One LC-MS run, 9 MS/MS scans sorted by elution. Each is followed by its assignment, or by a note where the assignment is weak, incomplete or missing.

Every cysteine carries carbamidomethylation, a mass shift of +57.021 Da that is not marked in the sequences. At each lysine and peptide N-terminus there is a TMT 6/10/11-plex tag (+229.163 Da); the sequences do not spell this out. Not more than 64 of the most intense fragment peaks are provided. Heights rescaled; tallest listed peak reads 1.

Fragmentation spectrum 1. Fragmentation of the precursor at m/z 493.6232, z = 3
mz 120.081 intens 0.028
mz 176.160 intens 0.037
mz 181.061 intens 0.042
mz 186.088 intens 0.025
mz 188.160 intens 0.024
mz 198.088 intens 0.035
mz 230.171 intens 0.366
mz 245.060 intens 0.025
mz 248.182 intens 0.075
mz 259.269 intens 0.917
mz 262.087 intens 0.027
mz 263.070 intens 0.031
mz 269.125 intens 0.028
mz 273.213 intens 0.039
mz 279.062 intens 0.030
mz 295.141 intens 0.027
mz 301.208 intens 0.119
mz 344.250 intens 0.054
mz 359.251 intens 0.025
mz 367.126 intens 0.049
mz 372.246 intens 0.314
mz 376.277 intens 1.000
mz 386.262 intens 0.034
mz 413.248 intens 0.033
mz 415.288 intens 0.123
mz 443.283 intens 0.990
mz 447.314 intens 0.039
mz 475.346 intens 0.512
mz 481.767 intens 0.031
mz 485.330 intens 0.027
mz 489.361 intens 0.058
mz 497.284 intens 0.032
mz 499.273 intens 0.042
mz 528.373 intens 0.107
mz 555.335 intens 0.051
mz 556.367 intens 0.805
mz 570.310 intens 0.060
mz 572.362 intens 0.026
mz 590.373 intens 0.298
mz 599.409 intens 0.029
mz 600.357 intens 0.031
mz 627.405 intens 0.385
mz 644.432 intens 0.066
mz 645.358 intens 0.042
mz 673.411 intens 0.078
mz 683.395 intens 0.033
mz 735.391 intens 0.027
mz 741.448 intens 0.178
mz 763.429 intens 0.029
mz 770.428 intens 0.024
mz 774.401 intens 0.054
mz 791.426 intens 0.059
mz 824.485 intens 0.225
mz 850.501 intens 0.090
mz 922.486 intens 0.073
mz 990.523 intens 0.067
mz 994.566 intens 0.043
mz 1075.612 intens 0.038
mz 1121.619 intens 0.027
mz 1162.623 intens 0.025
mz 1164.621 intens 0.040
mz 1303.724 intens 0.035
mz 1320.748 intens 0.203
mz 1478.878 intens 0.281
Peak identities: [(376.277, "y1"), (475.346, "y2"), (590.373, "y3"), (922.486, "y6"), (301.208, "b1"), (372.246, "b2"), (443.283, "b3"), (556.367, "b4"), (627.405, "b5"), (741.448, "b6"), (359.251, "y1-NH3"), (572.362, "y3-H2O"), (673.411, "y4-CH4SO"), (824.485, "b7-CH4SO"), (273.213, "a1"), (344.250, "a2"), (415.288, "a3"), (528.373, "a4"), (599.409, "a5"), (186.088, "AN internal"), (262.087, "NM[Oxidation] internal"), (263.070, "M[Oxidation]D internal"), (230.171, "intact tag")]
Peptide matches:
- AAALANM[Oxidation]DVK picked at isotope +1, near certain
Cleavages seen: 9 of 9

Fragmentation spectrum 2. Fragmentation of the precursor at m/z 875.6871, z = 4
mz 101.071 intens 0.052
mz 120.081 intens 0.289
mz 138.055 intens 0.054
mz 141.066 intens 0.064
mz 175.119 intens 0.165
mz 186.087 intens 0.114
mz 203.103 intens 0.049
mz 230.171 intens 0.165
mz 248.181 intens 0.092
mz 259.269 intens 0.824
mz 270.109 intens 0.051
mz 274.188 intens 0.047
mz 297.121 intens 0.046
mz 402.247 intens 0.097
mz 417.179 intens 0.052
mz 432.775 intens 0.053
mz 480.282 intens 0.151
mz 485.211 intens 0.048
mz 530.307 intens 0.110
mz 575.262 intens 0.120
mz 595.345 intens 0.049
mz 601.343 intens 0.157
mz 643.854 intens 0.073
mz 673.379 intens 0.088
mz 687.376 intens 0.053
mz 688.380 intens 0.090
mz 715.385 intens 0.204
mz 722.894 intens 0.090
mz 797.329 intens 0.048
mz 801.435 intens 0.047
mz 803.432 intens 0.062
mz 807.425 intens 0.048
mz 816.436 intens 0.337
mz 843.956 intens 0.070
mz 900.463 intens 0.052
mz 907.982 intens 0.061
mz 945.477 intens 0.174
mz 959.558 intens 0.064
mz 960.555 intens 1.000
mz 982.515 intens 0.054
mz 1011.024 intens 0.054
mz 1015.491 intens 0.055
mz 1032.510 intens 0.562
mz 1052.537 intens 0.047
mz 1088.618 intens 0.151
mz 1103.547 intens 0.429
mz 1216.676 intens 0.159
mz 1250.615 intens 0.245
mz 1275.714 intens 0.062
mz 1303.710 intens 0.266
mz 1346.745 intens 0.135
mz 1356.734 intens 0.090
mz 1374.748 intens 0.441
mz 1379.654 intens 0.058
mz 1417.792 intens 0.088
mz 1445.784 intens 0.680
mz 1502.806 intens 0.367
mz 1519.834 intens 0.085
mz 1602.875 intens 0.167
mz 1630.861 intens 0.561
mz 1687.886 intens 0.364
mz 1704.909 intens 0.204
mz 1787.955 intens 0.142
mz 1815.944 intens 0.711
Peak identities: [(175.119, "y1"), (274.188, "y2"), (402.247, "y3"), (530.307, "y4"), (601.343, "y5"), (959.558, "b4"), (480.282, "b4++"), (687.376, "b9++"), (907.982, "b13++"), (1015.491, "y9-H2O"), (101.071, "Imm-Q"), (120.081, "Imm-F"), (230.171, "intact tag")]
Peptide matches:
- KQN[Deamidated]Q[Deamidated]QSAAGQQGQFGTEFASETDAQQVR, toss-up
- KQ[Deamidated]N[Deamidated]QQSAAGQQGQFGTEFASETDAQQVR, long shot
- KQ[Deamidated]NQ[Deamidated]QSAAGQQGQFGTEFASETDAQQVR, long shot
The doubt is over which residue is modified.

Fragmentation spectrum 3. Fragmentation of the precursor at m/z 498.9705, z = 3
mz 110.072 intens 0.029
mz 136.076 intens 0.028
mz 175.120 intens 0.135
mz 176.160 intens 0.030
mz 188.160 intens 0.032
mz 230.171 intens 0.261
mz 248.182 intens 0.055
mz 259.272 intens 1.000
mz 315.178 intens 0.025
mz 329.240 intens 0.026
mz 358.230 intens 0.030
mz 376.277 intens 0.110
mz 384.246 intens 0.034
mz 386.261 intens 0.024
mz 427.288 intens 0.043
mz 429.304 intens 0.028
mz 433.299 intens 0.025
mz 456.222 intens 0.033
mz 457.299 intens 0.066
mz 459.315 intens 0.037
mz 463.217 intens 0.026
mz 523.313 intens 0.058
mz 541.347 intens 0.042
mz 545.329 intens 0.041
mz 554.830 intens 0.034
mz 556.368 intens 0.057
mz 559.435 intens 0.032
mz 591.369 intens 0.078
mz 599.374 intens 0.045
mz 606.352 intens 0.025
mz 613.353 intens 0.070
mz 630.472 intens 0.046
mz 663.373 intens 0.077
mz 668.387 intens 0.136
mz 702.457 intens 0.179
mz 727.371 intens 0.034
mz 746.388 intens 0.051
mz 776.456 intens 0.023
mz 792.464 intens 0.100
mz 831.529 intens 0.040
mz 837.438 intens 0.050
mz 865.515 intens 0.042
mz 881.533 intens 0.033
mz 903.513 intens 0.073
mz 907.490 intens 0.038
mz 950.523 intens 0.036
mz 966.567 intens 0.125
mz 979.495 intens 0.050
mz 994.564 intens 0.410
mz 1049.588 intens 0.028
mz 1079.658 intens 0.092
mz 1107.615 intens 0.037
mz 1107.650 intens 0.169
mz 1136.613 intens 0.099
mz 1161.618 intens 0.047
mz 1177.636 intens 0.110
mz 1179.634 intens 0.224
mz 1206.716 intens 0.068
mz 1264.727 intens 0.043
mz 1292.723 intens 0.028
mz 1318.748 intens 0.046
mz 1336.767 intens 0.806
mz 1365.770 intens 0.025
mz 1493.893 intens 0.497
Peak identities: [(175.120, "y1"), (792.464, "y6"), (907.490, "y7"), (702.457, "b2"), (865.515, "b3"), (994.564, "b4"), (1107.650, "b5"), (1206.716, "b6"), (559.435, "a1"), (966.567, "a4"), (1079.658, "a5"), (136.076, "Imm-Y"), (230.171, "intact tag")]
Peptide matches:
- KDYEIVLR picked at isotope +1, very likely
Cleavages seen: 7 of 7

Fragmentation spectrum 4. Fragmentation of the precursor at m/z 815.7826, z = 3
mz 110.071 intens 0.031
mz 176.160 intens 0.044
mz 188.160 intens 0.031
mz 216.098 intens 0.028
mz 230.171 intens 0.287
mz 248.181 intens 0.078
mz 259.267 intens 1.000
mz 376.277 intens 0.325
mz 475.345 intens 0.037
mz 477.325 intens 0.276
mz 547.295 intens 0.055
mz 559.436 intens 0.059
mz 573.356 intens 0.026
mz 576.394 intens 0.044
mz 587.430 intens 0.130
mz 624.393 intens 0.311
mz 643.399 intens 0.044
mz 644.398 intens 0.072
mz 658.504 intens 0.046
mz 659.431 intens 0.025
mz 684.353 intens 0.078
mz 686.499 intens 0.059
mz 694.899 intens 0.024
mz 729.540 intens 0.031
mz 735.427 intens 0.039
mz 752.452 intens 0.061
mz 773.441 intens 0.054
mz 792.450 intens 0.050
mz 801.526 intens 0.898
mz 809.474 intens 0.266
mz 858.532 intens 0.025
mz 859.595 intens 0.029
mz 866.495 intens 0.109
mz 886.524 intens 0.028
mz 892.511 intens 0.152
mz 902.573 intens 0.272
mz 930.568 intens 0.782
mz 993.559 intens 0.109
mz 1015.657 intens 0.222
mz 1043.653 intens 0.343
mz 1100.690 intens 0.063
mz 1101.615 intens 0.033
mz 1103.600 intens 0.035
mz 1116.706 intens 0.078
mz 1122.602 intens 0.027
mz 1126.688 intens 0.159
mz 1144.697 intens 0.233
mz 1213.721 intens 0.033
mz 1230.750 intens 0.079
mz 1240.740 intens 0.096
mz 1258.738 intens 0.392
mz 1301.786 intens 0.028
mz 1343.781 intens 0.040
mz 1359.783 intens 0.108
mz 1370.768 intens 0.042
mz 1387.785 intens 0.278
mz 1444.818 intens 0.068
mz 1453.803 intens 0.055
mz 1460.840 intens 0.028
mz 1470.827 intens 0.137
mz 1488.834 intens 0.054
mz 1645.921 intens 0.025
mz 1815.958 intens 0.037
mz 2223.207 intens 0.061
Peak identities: [(376.277, "y1"), (477.325, "y2"), (624.393, "y3"), (752.452, "y4"), (809.474, "y5"), (587.430, "b1"), (686.499, "b2"), (801.526, "b3"), (930.568, "b4"), (1043.653, "b5"), (1144.697, "b6"), (1258.738, "b7"), (1387.785, "b8"), (1488.834, "b9"), (735.427, "y4-NH3"), (792.450, "y5-NH3"), (892.511, "y6-CH4SO"), (993.559, "y7-CH4SO"), (1122.602, "y8-CH4SO"), (1126.688, "b6-H2O"), (1240.740, "b7-H2O"), (1370.768, "b8-NH3"), (1470.827, "b9-H2O"), (559.436, "a1"), (658.504, "a2"), (902.573, "a4"), (1015.657, "a5"), (1116.706, "a6"), (1230.750, "a7"), (1460.840, "a9"), (216.098, "TN internal"), (230.171, "intact tag")]
Peptide matches:
- KVDEITNETM[Oxidation]GQFTK picked at isotope +1, near certain
Cleavages seen: 14 of 14

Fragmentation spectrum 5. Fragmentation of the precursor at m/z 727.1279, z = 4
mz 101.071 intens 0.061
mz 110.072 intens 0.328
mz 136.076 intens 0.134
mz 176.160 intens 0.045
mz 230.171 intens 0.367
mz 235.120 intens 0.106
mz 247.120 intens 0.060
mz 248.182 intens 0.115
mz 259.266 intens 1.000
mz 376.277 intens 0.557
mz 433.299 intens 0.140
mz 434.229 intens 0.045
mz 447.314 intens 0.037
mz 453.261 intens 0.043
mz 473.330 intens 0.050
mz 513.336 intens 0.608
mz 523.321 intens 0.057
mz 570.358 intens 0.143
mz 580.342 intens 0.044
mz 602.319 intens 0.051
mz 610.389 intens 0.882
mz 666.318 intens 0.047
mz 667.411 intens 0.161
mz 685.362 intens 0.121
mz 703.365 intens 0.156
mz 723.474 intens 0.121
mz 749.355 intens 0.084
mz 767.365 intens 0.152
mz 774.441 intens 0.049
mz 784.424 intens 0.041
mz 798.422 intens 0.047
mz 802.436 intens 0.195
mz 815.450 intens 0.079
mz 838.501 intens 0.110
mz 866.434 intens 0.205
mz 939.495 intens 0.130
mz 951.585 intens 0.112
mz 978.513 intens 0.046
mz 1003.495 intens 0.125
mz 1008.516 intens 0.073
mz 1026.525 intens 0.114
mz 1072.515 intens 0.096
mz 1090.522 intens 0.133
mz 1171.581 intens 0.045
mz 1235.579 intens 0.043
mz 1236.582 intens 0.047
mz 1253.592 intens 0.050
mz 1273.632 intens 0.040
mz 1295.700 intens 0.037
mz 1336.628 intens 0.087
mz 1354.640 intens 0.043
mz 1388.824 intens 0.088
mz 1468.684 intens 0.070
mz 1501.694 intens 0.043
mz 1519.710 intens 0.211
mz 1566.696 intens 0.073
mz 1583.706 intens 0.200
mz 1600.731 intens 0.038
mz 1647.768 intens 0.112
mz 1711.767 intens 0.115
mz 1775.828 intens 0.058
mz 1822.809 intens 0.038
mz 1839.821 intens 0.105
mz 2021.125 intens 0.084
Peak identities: [(376.277, "y1"), (513.336, "y2"), (610.389, "y3"), (723.474, "y4"), (838.501, "y5"), (951.585, "y6"), (434.229, "b2"), (666.318, "b4"), (767.365, "b5"), (866.434, "b6"), (1003.495, "b7"), (1090.522, "b8"), (1253.592, "b9"), (1354.640, "b10"), (1468.684, "b11"), (1583.706, "b12"), (1711.767, "b13"), (1839.821, "b14"), (602.319, "b4-CH4SO"), (703.365, "b5-CH4SO"), (749.355, "b5-H2O"), (802.436, "b6-CH4SO"), (939.495, "b7-CH4SO"), (1026.525, "b8-CH4SO"), (1072.515, "b8-H2O"), (1235.579, "b9-H2O"), (1336.628, "b10-H2O"), (1519.710, "b12-CH4SO"), (1647.768, "b13-CH4SO"), (1775.828, "b14-CH4SO"), (1822.809, "b14-NH3"), (235.120, "PH internal"), (101.071, "Imm-Q"), (110.072, "Imm-H"), (136.076, "Imm-Y"), (230.171, "intact tag"), (1236.582, "b9-H2O iso1")]
Peptide matches:
- GM[Oxidation]MTTVHSYTNDQQILDLPHK picked at isotope +2, very likely
Cleavages seen: 18 of 20

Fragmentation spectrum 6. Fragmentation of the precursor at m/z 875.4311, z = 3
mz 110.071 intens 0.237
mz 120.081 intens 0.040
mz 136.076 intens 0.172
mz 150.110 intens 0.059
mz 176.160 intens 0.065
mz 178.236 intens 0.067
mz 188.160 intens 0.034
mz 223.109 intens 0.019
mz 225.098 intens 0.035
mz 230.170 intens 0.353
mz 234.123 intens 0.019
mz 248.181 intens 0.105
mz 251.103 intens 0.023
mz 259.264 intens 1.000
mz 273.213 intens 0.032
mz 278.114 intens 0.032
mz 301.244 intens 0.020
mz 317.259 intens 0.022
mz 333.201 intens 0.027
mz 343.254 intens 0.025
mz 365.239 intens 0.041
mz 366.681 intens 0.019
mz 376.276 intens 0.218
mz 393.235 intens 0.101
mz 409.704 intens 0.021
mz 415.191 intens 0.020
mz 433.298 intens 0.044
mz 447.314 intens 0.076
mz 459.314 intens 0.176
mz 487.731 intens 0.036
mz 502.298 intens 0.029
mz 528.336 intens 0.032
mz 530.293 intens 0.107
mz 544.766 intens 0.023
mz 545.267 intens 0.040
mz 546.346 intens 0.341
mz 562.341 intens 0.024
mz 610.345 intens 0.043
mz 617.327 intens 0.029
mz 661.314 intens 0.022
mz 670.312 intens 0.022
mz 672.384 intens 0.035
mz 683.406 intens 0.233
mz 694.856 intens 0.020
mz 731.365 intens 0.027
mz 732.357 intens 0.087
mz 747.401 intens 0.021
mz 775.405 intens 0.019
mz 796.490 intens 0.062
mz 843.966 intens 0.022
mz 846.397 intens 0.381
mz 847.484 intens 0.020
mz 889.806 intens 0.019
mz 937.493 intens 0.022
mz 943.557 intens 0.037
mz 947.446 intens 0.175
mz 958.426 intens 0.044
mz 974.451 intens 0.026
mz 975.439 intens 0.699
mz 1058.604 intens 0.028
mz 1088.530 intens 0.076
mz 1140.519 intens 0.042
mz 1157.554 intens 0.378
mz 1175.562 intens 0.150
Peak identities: [(376.276, "y1"), (610.345, "y3"), (747.401, "y4"), (393.235, "b1"), (530.293, "b2"), (617.327, "b3"), (731.365, "b4"), (846.397, "b5"), (975.439, "b6"), (1088.530, "b7"), (544.766, "b7++"), (1175.562, "b8"), (459.314, "y2-CH4SO"), (546.346, "y3-CH4SO"), (683.406, "y4-CH4SO"), (796.490, "y5-CH4SO"), (943.557, "y6-CH4SO"), (415.191, "b5-NH3++"), (1157.554, "b8-H2O"), (365.239, "a1"), (502.298, "a2"), (947.446, "a6"), (223.109, "SY-CO internal"), (225.098, "HS internal"), (251.103, "SY internal"), (278.114, "YN internal"), (110.071, "Imm-H"), (120.081, "Imm-F"), (136.076, "Imm-Y"), (230.170, "intact tag"), (545.267, "b7++ iso1")]
Peptide matches:
- YHSNDEISYYNFLHSM[Oxidation]K picked at isotope +2, near certain
Cleavages seen: 11 of 16

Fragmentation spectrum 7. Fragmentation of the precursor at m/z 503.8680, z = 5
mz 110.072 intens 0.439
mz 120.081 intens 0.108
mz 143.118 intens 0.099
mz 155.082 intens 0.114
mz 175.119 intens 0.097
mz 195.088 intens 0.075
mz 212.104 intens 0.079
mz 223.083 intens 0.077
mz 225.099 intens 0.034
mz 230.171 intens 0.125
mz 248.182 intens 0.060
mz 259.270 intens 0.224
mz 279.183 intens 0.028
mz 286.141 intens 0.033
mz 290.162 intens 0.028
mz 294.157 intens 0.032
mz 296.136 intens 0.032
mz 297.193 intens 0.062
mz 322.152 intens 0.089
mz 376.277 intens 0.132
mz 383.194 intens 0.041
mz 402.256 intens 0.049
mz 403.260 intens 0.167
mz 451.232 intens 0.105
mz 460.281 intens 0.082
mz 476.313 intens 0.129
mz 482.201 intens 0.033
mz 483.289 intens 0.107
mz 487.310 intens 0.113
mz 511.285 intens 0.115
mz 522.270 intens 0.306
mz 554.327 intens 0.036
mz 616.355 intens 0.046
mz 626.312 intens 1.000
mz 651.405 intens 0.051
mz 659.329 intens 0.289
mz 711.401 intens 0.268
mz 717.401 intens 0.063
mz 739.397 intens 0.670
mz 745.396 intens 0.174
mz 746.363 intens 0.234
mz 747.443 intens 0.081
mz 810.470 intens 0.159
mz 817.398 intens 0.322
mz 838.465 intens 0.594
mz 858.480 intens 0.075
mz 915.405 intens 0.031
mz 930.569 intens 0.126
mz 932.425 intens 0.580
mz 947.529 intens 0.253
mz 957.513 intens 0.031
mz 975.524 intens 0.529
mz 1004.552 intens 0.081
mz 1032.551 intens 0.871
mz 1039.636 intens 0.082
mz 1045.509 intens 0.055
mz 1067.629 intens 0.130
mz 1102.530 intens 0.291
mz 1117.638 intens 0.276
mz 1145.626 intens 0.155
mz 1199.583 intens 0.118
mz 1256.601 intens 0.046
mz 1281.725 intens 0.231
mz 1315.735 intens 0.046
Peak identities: [(175.119, "y1"), (451.232, "y3"), (522.270, "y4"), (659.329, "y5"), (746.363, "y6"), (817.398, "y7"), (932.425, "y8"), (1045.509, "y9"), (1102.530, "y10"), (1199.583, "y11"), (1256.601, "y12"), (511.285, "b3"), (626.312, "b4"), (739.397, "b5"), (838.465, "b6"), (975.524, "b7"), (1032.551, "b8"), (1145.626, "b9"), (1315.735, "b11"), (915.405, "y8-NH3"), (957.513, "b7-H2O"), (483.289, "a3"), (711.401, "a5"), (810.470, "a6"), (947.529, "a7"), (1004.552, "a8"), (1117.638, "a9"), (155.082, "GP internal"), (195.088, "GH internal"), (212.104, "GPG internal"), (225.099, "SH internal"), (286.141, "GID internal"), (294.157, "VHG internal"), (296.136, "ASH internal"), (383.194, "PGID internal"), (110.072, "Imm-H"), (120.081, "Imm-F"), (230.171, "intact tag")]
Peptide matches:
- SGHDIVHGLIGPGIDASHAFER picked at isotope +1, near certain
Cleavages seen: 18 of 21

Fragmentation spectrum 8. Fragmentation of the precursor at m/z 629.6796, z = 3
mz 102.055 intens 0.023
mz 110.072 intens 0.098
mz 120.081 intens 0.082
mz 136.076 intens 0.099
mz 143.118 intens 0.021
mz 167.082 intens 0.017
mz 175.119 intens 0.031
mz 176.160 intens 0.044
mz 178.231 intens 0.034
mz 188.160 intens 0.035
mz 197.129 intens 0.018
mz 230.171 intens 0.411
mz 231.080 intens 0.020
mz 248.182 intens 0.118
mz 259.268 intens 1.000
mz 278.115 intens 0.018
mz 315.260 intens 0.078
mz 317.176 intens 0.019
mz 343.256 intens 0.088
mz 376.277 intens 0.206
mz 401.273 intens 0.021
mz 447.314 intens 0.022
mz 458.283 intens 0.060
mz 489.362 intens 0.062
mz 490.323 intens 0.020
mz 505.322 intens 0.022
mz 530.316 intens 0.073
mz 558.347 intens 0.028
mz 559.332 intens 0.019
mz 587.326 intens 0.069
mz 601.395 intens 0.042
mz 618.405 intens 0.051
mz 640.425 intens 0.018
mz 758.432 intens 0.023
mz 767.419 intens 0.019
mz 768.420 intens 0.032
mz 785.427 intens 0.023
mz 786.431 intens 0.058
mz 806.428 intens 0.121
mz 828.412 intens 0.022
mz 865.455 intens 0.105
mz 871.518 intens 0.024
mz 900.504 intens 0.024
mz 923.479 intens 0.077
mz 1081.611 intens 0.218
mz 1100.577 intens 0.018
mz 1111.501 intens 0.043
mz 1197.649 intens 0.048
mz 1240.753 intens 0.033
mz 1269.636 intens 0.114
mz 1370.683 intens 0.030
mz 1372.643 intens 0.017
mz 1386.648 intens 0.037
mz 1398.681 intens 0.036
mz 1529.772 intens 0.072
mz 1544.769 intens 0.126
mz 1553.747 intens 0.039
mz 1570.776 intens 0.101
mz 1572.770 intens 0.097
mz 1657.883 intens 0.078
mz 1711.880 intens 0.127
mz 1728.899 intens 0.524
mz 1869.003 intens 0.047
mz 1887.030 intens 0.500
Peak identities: [(376.277, "y1"), (489.362, "y2"), (618.405, "y3"), (1081.611, "y7"), (1544.769, "y11"), (343.256, "b1"), (490.323, "b2"), (806.428, "b5"), (1269.636, "b9"), (1398.681, "b10"), (315.260, "a1"), (1370.683, "a10"), (1887.030, "prec"), (102.055, "Imm-E"), (120.081, "Imm-F"), (230.171, "intact tag")]
Peptide matches:
- IFNSDVLNDELK with a sodium ion in place of a proton (+21.982 Da); the site is not settled, very likely

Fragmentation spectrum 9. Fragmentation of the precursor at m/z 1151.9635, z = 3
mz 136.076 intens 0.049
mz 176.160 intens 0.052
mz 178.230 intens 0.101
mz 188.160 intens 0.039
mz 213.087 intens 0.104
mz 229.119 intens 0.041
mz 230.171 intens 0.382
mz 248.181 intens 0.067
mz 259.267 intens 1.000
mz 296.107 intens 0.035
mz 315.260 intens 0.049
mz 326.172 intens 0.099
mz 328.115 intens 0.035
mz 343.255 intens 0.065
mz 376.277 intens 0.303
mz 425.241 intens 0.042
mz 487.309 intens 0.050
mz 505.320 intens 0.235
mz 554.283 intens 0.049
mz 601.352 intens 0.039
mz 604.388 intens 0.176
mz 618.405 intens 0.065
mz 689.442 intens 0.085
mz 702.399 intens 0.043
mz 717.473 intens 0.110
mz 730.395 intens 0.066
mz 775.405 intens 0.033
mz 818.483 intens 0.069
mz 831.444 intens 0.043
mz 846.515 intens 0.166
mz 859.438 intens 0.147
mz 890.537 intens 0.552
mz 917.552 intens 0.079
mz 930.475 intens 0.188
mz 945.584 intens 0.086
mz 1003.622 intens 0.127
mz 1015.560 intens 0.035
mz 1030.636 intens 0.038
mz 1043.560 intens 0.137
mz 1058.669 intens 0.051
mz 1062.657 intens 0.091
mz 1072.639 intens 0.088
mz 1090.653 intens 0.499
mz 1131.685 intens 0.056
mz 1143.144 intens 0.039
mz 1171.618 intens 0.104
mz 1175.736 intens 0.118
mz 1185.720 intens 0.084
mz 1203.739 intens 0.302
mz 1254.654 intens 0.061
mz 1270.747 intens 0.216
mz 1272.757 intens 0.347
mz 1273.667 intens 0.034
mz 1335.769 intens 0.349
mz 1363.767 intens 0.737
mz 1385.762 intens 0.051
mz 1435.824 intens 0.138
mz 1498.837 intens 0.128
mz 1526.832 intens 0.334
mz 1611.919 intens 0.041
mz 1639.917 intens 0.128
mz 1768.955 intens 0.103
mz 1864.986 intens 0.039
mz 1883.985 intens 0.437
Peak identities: [(376.277, "y1"), (505.320, "y2"), (604.388, "y3"), (717.473, "y4"), (846.515, "y5"), (945.584, "y6"), (1058.669, "y7"), (1270.747, "y9"), (890.537, "b4"), (1003.622, "b5"), (1090.653, "b6"), (1203.739, "b7"), (1363.767, "b8"), (1526.832, "b9"), (1639.917, "b10"), (1768.955, "b11"), (1883.985, "b12"), (1254.654, "b18++"), (487.309, "y2-H2O"), (1273.667, "y20-NH3++"), (1072.639, "b6-H2O"), (1185.720, "b7-H2O"), (1062.657, "a6"), (1175.736, "a7"), (1335.769, "a8"), (1498.837, "a9"), (1611.919, "a10"), (213.087, "DP internal"), (229.119, "DL internal"), (326.172, "PDL internal"), (328.115, "DPD internal"), (425.241, "PDLV internal"), (554.283, "PDLVE internal"), (136.076, "Imm-Y"), (230.171, "intact tag")]
Peptide matches:
- SKTDLSICYIEDIADPDLVEIVEK picked at isotope +1, near certain
Cleavages seen: 17 of 23

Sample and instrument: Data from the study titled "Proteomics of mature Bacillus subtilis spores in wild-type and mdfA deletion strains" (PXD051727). Sample source (organism): Bacillus subtilis PY79. The sample: strain: PY79; material: mature spores; extract: high pH reversed-phase peptide fraction; fraction: 4. Proteins were digested with trypsin. Spectra were acquired on Orbitrap Fusion.